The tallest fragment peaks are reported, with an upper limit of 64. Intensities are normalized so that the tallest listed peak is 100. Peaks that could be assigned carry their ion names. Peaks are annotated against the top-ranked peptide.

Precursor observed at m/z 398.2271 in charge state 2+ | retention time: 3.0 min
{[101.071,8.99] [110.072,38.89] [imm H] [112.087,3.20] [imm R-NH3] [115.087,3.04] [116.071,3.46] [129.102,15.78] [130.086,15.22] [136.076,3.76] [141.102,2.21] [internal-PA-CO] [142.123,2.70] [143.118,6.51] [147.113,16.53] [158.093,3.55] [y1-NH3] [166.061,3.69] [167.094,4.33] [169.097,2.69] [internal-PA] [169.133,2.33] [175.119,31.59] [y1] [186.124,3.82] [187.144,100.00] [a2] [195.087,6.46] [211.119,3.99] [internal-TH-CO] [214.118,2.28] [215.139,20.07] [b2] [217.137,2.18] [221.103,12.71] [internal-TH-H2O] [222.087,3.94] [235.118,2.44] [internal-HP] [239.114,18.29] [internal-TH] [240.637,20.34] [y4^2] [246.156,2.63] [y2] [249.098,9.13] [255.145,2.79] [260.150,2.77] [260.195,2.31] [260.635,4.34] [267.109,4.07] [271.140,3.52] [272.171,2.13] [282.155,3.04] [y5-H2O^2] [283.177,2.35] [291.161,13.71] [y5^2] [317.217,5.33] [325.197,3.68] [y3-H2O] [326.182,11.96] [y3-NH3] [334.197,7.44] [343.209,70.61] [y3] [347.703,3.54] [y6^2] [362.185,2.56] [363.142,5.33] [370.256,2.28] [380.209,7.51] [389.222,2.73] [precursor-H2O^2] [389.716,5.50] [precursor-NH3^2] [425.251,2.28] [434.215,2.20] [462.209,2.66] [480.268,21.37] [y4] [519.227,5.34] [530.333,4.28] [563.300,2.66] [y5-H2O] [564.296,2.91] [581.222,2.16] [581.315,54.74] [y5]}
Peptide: TLTHPAR (prob. 99%)
Modified residues: none; Formula: C34H58N12O10; Calculated mass: 794.4399 Da; Mass error: -0.3 ppm; Bonds covered: 6 of 6; Protein's organism: Chlamydomonas reinhardtii

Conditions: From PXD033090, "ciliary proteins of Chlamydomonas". The sample was taken from Chlamydomonas reinhardtii. Sample details: strain: 21gr (CC-1690, mt+); genotype: wild type; material: cilia. Proteolysis was carried out with trypsin. Instrument: Q Exactive HF; fragmentation: HCD.